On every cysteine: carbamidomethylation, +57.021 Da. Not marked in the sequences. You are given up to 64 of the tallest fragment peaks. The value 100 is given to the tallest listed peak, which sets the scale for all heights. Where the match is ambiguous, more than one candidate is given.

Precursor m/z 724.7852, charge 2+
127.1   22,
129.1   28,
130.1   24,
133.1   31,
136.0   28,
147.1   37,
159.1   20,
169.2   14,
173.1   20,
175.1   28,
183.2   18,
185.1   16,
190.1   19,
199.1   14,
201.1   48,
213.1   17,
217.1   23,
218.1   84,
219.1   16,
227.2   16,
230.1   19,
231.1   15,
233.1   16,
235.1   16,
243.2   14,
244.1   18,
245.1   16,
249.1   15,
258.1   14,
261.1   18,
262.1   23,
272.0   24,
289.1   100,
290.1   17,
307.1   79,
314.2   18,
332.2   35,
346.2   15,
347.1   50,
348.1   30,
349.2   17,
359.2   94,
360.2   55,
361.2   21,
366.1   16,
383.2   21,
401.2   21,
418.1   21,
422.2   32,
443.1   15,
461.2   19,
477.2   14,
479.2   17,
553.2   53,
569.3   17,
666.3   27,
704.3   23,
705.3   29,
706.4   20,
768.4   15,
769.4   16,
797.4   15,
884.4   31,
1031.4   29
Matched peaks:
- 147.1: y1+ +K
- 307.1: y2+ +C
- 422.2: y3+ +D
- 553.2: y4+ +M
- 666.3: y5+ +I
- 797.4: y6+ +M
- 884.4: y7+ +S
- 1031.4: y8+ +F
- 218.1: b2+ +CG
- 289.1: b3+ +A
- 418.1: b4+ +E
- 129.1: y1-H2O+
- 133.1: a1+
- 190.1: a2+
- 261.1: a3+
Proposed peptide: CGAEFSMIMDCK
Confidence: 99%
Other contenders: -
Chemical formula: C58H93N15O20S4
Calculated mass: 1447.5604 Da
Backbone bonds with an ion: 10 of 11
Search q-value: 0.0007
From protein: Protein RCC2 (RCC2, Q9P258)
Species: Homo sapiens
Specificity: one end was not made by the enzyme

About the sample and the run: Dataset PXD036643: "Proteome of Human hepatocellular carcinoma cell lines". Organism(s): Homo sapiens. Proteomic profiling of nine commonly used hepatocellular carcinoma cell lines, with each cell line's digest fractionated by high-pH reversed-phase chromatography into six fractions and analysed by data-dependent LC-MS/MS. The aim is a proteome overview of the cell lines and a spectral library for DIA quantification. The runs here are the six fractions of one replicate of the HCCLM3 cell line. Cells lysed in T-PER with sonication, FASP trypsin digestion, high-pH reversed-phase tip fractionation into six fractions; nanoLC C18 80-min gradient on Orbitrap Fusion Lumos, DDA with HCD and ion-trap MS2. The sample: run type: fraction series; strain: HCCLM3; material: cultured cells; health: hepatocellular carcinoma; medium: DMEM with 10% fetal bovine serum; extract: whole-cell lysate tryptic peptides, high-pH reversed-phase fractionated; fraction: 3. The enzyme used for digestion was trypsin. Fragmentation was carried out by HCD. Fragment tolerance: 0.5 m/z.